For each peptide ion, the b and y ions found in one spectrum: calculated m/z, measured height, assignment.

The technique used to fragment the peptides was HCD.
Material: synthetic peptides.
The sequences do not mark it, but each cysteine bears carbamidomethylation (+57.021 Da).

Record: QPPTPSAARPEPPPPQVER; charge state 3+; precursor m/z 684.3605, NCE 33
175.119 7 y1
226.119 3 b2
460.253 4 y8^2
628.341 5 y5
686.870 2 y12^2
722.389 5 y13^2
725.394 6 y6
765.905 11 y14^2
814.431 74 y15^2
822.447 6 y7
864.955 10 y16^2
913.481 100 y17^2
919.500 16 y8
1145.595 4 y10

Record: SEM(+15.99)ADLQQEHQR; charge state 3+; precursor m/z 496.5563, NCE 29
175.119 14 y1
217.082 46 b2
220.622 4 y3^2
303.178 22 y2
349.172 6 y5^2
364.117 13 b3
413.202 10 y6^2
435.154 2 b4
440.236 29 y3
469.744 45 y7^2
527.257 46 y8^2
550.181 6 b5
562.776 96 y9^2
569.279 27 y4
636.294 100 y10^2
663.265 1 b6
697.338 40 y5
700.815 3 y11^2
825.396 23 y6
938.480 11 y7
1053.507 11 y8
1124.544 3 y9

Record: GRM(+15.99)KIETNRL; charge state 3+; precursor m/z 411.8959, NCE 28
132.102 1 y1
214.130 4 b2
245.134 6 b4^2
252.150 1 y4^2
301.676 20 b5^2
316.672 1 y5^2
361.165 7 b3
366.197 4 b6^2
373.214 3 y6^2
402.246 12 y3
437.261 2 y7^2
489.260 33 b4
503.294 70 y4
510.779 2 y8^2
602.344 2 b5
632.336 100 y5
745.420 13 y6

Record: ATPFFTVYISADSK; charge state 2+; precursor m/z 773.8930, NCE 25
147.113 1 y1
173.092 4 b2
234.145 4 y2
270.145 1 b3
349.172 2 y3
392.198 6 y7^2
417.213 2 b4
420.209 2 y4
492.256 1 y9^2
507.241 7 y5
564.282 2 b5
565.790 1 y10^2
620.325 4 y6
639.324 1 y11^2
665.329 1 b6
687.851 100 y12^2
738.374 4 y13^2
764.398 1 b7
783.388 18 y7
882.457 8 y8
927.461 1 b8
983.504 16 y9
1040.545 1 b9
1130.573 19 y10
1277.641 5 y11
1374.694 9 y12

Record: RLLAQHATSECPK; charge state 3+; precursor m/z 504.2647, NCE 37
147.113 7 y1
227.660 1 b4^2
244.166 34 y2
270.192 2 b2
291.690 1 b5^2
360.219 26 b6^2
383.277 8 b3
395.738 12 b7^2
404.196 14 y3
446.262 8 b8^2
454.314 25 b4
465.211 6 y8^2
489.778 3 b9^2
533.239 4 y4
554.299 5 b10^2
582.372 100 b5
620.271 10 y5
634.314 2 b11^2
719.431 6 b6
721.319 29 y6
790.468 2 b7
792.356 22 y7
891.516 1 b8
929.415 3 y8
1107.591 1 b10

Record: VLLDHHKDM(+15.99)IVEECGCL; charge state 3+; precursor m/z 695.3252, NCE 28
132.102 72 y1
213.160 38 b2
292.133 70 y2
349.154 7 y3
441.271 10 b4
553.277 15 b9^2
609.819 26 b10^2
659.353 49 b11^2
715.389 17 b6
723.874 60 b12^2
788.395 100 b13^2
868.411 57 b14^2
896.921 86 b15^2
936.408 8 y15^2
958.510 10 b8
976.937 34 b16^2
1105.546 8 b9
1317.698 14 b11

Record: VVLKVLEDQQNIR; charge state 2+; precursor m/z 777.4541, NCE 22
175.119 23 y1
199.144 15 b2
288.203 5 y2
312.228 19 b3
402.246 12 y3
440.323 26 b4
530.305 13 y4
539.392 61 b5
621.844 50 y10^2
652.476 38 b6
658.363 59 y5
678.386 95 y11^2
727.920 8 y12^2
773.390 55 y6
781.518 36 b7
896.545 46 b8
902.433 59 y7
1015.517 100 y8
1024.604 5 b9
1114.585 73 y9
1152.662 4 b10
1242.680 12 y10
1379.789 11 b12

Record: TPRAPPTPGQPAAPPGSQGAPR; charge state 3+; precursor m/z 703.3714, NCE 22
172.108 2 y3^2
262.153 2 b5^2
385.201 2 y8^2
426.246 2 b4
433.728 92 y9^2
438.240 2 b9^2
469.246 13 y10^2
502.270 50 b10^2
550.796 9 b11^2
553.291 100 y12^2
586.315 25 b12^2
617.320 2 y13^2
621.833 93 b13^2
670.359 5 b14^2
694.357 25 y15^2
721.399 34 b7
769.395 10 y8
854.942 3 b18^2
866.448 96 y9
875.473 5 b9
937.485 15 y10
1003.532 52 b10
1008.522 7 y11
1105.575 37 y12
1171.622 4 b12
1242.659 21 b13

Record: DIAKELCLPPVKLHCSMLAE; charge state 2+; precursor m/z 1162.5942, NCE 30
148.060 4 y1
229.118 21 b2
300.155 14 b3
428.250 16 b4
557.293 53 b5
670.377 45 b6
710.285 7 y6
807.955 7 b14^2
830.408 37 b7
847.344 34 y7
887.971 14 b15^2
931.487 12 b16^2
943.492 88 b8
948.973 7 y16^2
960.428 17 y8
997.007 34 b17^2
1013.020 14 y17^2
1040.544 17 b9
1048.539 10 y18^2
1053.549 56 b18^2
1088.523 23 y9
1089.068 46 b19^2
1105.081 12 y19^2
1236.666 9 b11
1284.644 12 y11
1381.697 100 y12

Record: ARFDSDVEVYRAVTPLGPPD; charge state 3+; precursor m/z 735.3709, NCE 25
134.045 1 y1
228.146 1 b2
231.098 12 y2
328.150 51 y3
375.214 1 b3
385.172 19 y4
460.709 1 b8^2
490.241 1 b4
498.256 1 y5
510.243 1 b9^2
595.309 14 y6
669.826 2 b11^2
692.300 2 b6
696.356 8 y7
705.344 2 b12^2
754.878 21 b13^2
805.402 32 b14^2
853.928 1 b15^2
866.462 1 y9
910.471 41 b16^2
920.411 1 b8
938.981 100 b17^2
987.508 4 b18^2
1019.479 1 b9

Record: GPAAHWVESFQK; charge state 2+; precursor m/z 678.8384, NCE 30
147.113 38 y1
155.081 20 b2
226.119 44 b3
275.171 25 y2
297.156 22 b4
422.240 13 y3
434.215 63 b5
462.235 1 y7^2
468.222 10 b9^2
509.272 38 y4
530.764 69 y8^2
541.756 4 b10^2
566.283 24 y9^2
601.801 6 y10^2
605.786 5 b11^2
620.294 45 b6
638.314 31 y5
650.328 26 y11^2
719.362 32 b7
737.383 49 y6
848.405 33 b8
923.462 100 y7
935.437 31 b9
1060.521 63 y8
1082.505 36 b10
1131.558 19 y9
1202.595 19 y10
1210.564 25 b11

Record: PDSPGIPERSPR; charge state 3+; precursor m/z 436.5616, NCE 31
175.119 10 y1
213.087 27 b2
272.172 6 y2
300.119 8 b3
359.204 5 y3
371.204 7 y6^2
456.257 10 y8^2
504.783 53 y9^2
548.299 100 y10^2
605.812 86 y11^2
741.400 6 y6

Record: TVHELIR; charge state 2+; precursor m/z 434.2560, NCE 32
175.119 12 y1
201.123 6 b2
288.203 3 y2
334.198 100 y5^2
338.182 6 b3
383.732 6 y6^2
401.287 15 y3
467.225 2 b4
530.330 37 y4
580.309 1 b5
667.389 46 y5
766.457 1 y6

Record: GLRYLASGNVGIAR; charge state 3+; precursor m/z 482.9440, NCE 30
171.113 2 b2
175.119 10 y1
180.124 1 y3^2
246.156 11 y2
258.169 2 y5^2
302.184 1 b5^2
315.190 1 y6^2
327.214 3 b3
337.703 1 b6^2
343.701 1 y7^2
359.240 11 y3
381.219 3 b7^2
409.730 1 b8^2
416.262 100 y4
466.751 2 b9^2
490.277 3 b4
515.330 15 y5
516.285 2 b10^2
560.809 2 y11^2
603.361 9 b5
629.373 6 y6
638.860 1 y12^2
674.398 14 b6
686.394 6 y7
761.430 4 b7
773.426 6 y8
818.452 9 b8
844.464 1 y9
932.495 19 b9
1088.585 1 b11